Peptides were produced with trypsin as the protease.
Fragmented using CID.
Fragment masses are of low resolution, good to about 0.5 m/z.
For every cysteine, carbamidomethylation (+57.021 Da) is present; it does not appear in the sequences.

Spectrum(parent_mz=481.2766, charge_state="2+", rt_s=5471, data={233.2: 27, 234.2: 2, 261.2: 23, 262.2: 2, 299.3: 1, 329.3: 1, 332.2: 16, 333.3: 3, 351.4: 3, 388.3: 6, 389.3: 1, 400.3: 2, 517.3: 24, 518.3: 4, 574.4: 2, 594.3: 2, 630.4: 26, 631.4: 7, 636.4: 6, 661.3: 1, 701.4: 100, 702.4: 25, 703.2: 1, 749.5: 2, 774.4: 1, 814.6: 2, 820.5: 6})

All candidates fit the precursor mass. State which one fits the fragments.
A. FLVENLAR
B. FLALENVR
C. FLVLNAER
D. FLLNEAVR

Option: B; peptide: FLALENVR. Looking at matched b and y ions, we get 4 for A, 9 for B, 4 for C and 4 for D.

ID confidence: almost certain, 99%
Annotated peaks: 388.3: y3, 517.3: y4, 630.4: y5, 701.4: y6, 351.4: y6^2+, 814.6: y7, 261.2: b2, 332.2: b3, 574.4: b5, 233.2: a2, 389.3: y3 isotope, 518.3: y4 isotope, 631.4: y5 isotope, 702.4: y6 isotope